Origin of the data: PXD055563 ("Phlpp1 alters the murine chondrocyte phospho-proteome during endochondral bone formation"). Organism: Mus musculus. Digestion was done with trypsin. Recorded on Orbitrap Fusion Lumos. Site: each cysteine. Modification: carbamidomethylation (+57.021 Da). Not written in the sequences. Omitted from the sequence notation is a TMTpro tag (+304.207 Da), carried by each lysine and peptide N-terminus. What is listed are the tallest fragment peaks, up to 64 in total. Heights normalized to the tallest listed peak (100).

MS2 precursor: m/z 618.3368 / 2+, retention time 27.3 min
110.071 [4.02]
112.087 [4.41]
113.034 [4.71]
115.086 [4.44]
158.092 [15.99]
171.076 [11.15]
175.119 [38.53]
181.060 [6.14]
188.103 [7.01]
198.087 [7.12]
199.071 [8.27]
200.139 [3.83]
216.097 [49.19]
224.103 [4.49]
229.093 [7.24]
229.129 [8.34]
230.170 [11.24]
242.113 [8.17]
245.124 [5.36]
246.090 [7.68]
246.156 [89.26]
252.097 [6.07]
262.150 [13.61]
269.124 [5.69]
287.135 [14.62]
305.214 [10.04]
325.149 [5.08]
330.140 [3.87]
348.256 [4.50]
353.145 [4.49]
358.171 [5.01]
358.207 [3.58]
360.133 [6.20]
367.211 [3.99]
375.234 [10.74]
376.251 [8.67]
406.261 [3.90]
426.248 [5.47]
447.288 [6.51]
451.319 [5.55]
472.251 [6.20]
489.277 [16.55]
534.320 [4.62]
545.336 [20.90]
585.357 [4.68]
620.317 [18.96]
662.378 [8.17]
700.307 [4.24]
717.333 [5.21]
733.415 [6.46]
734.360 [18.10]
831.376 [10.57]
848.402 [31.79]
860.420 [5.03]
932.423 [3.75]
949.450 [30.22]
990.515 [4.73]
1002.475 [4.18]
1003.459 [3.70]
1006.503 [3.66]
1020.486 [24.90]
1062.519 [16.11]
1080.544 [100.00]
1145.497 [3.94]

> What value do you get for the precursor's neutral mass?
First m/z − 1.00728, then × 2: 1234.659 Da.

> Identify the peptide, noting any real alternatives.
AASQAAADAR
Match confidence: secure

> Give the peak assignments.
175.119 y1 | 246.156 y2 | 860.420 y9 | 376.251 b1 | 447.288 b2 | 534.320 b3 | 662.378 b4 | 733.415 b5 | 990.515 b8 | 158.092 y1-NH3 | 229.129 y2-NH3 | 348.256 a1 | 269.124 internal-ASQ-H2O | 287.135 internal-ASQ | 358.171 internal-ASQA | 112.087 imm R-NH3 | 305.214 intact tag

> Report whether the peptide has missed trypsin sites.
Count: 0.

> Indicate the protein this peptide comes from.
Mitochondrial import inner membrane translocase subunit TIM16 (Pam16, Q9CQV1), residues 29 to 38.

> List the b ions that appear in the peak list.
b1, b2, b3, b4, b5 and b8.